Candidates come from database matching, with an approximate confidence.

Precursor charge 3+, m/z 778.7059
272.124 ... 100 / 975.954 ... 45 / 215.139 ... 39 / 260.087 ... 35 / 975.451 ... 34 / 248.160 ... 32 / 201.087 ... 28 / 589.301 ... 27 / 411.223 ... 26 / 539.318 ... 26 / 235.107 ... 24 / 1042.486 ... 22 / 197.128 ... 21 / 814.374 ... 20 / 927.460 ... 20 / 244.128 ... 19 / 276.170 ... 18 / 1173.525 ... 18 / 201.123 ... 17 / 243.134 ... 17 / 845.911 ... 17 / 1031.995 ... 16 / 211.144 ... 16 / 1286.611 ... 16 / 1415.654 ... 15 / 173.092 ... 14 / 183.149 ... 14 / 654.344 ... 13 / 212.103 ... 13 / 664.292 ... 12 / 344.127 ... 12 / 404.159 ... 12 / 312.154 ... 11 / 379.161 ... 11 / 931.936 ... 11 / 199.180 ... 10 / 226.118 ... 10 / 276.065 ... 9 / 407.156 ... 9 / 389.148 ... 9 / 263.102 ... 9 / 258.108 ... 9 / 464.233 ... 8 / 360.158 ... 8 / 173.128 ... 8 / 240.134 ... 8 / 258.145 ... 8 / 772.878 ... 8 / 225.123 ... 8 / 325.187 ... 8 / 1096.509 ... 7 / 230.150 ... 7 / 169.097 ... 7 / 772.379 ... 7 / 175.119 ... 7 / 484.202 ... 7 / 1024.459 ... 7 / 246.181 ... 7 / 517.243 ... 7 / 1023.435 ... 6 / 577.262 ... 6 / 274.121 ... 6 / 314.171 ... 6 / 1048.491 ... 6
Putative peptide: AAELSGDFKELMDLC[Carbamidomethyl]DKYTK (99%)
PTMs: carbamidomethylation on C15 | Molecular formula: C101H160N24O35S2 | Monoisotopic mass: 2333.0919 Da | Matched intensity: 78% | Measured neutral mass: 2333.096 Da | Stretches of unproven order: G6-D7, T19-K20
Fragment annotation:
173.092: int(AE-CO)
173.128: int(LS-CO)
201.087: int(AE)
201.123: int(LS)
215.139: int(EL-CO)
225.123: int(EL-H2O)
230.150: y2-H2O
235.107: int(DF-CO)
240.134: int(KE-H2O)
243.134: int(EL)
244.128: a3
248.160: y2
258.145: int(KE)
260.087: int(SGD)
263.102: int(DF)
272.124: b3
274.121: int(LC[Carbamidomethyl])
276.065: int(C[Carbamidomethyl]D)
276.170: int(FK)
314.171: int(AEL)
360.158: int(LMD)
389.148: int(DLC[Carbamidomethyl])
404.159: int(C[Carbamidomethyl]DK)
407.156: int(SGDF)
411.223: y3
464.233: y7^2+
517.243: int(LC[Carbamidomethyl]DK)
539.318: y4
654.344: y5
772.379: y12^2+
772.878: y12^2+ M+1
814.374: y6
845.911: y13^2+
927.460: y7
931.936: y15^2+
975.451: y16^2+
975.954: y16^2+ M+1
1031.995: y17^2+
1042.486: y8
1048.491: b10
1096.509: y18^2+
1173.525: y9
1286.611: y10
1415.654: y11

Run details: The digesting enzyme was trypsin. The peptide ions were fragmented by HCD; the mass spectrometer was Q Exactive.